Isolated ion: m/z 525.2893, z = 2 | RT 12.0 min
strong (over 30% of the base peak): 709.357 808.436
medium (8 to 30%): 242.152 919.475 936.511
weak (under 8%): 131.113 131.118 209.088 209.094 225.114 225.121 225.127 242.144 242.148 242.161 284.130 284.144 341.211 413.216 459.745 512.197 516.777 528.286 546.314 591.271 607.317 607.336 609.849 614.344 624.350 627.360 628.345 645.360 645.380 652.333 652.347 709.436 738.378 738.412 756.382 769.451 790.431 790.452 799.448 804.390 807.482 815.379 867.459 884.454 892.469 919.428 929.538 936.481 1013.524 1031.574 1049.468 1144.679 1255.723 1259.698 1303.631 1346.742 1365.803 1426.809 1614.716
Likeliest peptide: IQVGSRINY [near certain, 99%]
PTMs: none; Molecular formula: C46H76N14O14; Explained intensity: 56%; Backbone bonds with an ion: 4 of 8; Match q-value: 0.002; Protein's organism: Homo sapiens
Ions assigned: 808.436 -> y7, 709.357 -> y6, 919.475 -> y8-NH3, 242.148 -> b2, 936.481 -> y8, 225.121 -> b2-NH3, 459.745 -> y8-H2O^2, 790.431 -> y7-H2O, 624.350 -> b6-NH3, 341.211 -> b3, 516.777 -> prec-NH3^2, 652.347 -> y5

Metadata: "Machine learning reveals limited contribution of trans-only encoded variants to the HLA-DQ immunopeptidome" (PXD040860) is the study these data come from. Species: Homo sapiens. These are peptides measured without any protease digest. Source instrument: TripleTOF 5600.